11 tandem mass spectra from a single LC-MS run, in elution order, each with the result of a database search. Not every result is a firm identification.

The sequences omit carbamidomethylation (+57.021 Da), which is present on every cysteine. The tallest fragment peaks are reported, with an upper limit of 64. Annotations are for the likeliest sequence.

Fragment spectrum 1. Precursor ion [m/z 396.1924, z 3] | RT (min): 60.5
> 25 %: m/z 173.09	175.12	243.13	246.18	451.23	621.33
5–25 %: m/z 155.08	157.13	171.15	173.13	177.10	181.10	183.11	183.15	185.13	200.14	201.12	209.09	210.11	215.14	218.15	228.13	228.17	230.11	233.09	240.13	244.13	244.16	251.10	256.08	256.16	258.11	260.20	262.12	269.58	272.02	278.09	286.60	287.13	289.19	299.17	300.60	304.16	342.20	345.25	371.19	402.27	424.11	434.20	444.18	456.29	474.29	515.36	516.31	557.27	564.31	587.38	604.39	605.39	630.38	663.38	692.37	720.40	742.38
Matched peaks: none made
Ranking: no confident match
Several fragments fit a peptide of similar m/z: AGFNLAAK [z=2] - y2 218.15, y3 289.19, y4 402.27, y5 516.31, y6 663.38, y7 720.40

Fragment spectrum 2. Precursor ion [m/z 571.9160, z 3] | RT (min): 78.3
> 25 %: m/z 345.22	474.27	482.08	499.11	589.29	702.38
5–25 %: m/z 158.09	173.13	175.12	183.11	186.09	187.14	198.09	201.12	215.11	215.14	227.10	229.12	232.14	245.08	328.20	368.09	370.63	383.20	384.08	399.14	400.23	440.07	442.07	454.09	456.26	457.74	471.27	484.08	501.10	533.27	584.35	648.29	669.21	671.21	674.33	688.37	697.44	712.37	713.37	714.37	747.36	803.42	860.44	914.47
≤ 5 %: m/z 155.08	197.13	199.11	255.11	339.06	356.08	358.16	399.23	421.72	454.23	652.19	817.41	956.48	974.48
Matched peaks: none made
Ranking: no confident match

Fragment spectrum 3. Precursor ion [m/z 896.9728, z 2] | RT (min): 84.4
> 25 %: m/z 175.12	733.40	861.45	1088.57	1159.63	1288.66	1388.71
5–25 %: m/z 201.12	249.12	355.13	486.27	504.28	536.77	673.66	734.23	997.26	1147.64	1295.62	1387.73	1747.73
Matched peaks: none made
Ranking: none found

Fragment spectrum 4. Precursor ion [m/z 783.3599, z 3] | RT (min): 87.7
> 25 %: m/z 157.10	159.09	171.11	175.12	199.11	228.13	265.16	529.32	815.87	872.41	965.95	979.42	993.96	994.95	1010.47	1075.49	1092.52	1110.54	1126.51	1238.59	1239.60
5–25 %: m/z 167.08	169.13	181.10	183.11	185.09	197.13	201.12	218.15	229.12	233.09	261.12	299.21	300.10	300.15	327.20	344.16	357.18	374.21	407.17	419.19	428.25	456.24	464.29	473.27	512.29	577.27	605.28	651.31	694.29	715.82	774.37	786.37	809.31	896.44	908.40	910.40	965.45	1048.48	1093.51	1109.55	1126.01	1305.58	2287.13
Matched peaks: none made
Ranking: no confident match

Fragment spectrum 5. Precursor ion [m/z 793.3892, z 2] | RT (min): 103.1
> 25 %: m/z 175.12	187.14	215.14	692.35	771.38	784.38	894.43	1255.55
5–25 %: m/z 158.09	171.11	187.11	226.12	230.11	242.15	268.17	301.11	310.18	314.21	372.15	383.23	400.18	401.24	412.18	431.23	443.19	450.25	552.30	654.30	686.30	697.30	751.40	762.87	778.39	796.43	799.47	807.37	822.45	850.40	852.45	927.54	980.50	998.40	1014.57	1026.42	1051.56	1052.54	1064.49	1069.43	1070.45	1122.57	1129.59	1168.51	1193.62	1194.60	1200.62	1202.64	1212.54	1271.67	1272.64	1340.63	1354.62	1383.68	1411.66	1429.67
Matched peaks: none made
Ranking: unassigned

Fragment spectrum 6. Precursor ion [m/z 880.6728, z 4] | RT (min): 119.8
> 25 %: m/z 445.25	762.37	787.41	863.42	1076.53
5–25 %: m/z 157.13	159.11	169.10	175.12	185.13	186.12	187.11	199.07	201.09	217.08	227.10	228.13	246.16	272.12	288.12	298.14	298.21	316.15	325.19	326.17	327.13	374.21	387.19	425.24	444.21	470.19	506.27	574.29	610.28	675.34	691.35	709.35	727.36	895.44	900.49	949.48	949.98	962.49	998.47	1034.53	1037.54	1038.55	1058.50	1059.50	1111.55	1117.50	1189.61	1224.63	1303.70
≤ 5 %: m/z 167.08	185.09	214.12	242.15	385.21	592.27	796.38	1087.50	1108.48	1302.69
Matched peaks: none made
Ranking: none found

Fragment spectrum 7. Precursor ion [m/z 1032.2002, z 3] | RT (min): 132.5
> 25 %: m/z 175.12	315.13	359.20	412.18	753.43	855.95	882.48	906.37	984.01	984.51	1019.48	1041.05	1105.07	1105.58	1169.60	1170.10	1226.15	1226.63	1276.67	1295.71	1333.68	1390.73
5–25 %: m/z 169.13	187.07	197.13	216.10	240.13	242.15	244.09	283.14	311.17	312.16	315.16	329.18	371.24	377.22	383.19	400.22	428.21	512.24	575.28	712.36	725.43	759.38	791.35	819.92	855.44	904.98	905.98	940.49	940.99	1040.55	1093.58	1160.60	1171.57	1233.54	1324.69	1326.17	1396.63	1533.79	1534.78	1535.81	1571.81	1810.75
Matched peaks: none made
Ranking: no confident match

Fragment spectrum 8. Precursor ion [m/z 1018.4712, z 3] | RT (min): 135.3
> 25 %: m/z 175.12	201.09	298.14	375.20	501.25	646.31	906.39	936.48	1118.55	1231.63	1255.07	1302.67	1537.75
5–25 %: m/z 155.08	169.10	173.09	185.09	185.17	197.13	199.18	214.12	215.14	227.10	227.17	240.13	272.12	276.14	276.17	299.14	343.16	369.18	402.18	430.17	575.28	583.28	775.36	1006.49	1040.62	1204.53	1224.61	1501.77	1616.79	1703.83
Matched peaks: none made
Ranking: none found

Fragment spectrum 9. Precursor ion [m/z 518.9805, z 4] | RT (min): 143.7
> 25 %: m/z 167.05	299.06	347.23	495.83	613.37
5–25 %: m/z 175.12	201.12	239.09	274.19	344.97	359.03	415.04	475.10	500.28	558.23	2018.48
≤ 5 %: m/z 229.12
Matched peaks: none made
Ranking: none found

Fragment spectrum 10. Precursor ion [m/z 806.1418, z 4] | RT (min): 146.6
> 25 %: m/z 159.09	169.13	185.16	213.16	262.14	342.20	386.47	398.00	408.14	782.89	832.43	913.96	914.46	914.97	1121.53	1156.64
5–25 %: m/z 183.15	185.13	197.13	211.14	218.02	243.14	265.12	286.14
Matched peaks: none made
Ranking: unknown

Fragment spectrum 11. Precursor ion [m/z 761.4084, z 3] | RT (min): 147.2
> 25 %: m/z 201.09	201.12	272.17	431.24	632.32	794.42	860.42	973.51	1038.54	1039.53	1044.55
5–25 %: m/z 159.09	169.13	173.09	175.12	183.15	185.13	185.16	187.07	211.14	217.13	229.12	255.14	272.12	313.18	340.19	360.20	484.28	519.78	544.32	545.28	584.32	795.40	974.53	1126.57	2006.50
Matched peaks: none made
Ranking: none found
Several fragments fit a peptide of similar m/z: ADIDYFFATLSPFSYLAGQR [z=3] - y1 175.12, b2 187.07, y3 360.20, y4 431.24, y5 544.32, y7 794.42, y9 1038.54

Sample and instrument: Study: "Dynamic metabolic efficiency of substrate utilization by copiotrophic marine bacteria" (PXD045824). Species in the dataset: Alteromonas macleodii and Ruegeria pomeroyi DSS-3. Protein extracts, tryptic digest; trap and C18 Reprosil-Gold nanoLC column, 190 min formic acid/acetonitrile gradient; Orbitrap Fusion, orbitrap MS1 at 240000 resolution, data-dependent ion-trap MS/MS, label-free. Conditions of this sample: strain: DSS-3; material: cells; medium: acetate. Proteins were digested with trypsin. Instrument used: Orbitrap Fusion.